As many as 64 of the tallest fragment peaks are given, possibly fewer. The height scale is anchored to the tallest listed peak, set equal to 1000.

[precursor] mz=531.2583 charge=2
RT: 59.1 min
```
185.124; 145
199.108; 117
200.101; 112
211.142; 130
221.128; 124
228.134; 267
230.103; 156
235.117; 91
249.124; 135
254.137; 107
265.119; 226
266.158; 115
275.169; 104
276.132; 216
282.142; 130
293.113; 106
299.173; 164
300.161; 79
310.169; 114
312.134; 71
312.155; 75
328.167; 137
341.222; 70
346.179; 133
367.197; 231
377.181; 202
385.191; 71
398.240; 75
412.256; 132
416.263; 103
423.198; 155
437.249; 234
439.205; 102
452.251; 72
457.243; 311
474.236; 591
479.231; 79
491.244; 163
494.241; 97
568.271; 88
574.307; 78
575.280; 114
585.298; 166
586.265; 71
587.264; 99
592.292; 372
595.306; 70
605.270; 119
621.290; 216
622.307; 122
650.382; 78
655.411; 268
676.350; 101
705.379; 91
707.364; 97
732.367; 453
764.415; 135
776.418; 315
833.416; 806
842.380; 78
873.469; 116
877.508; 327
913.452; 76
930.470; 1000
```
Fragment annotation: 457.243 y3 +FYK, 585.298 y4 +Q, 732.367 y5 +F, 833.416 y6 +T, 930.470 y7 +P, 605.270 b5, 568.271 y4-NH3, 913.452 y7-NH3, 312.134 b3-H2O, 587.264 b5-H2O, 377.181 internal-TFQ, 423.198 internal-FQF, 474.236 internal-PTFQ, 586.265 internal-FQFY
Ranked matches:
1) MPTFQFYK (99%)
Theoretical neutral mass: 1060.5052 Da; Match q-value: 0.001; Neutral mass: 1060.502 Da

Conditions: Material from Rattus norvegicus was analysed. Sample conditions: strain: Sprague-Dawley; material: liver tissue. The enzyme used for digestion was trypsin. The instrument in this experiment was impact II.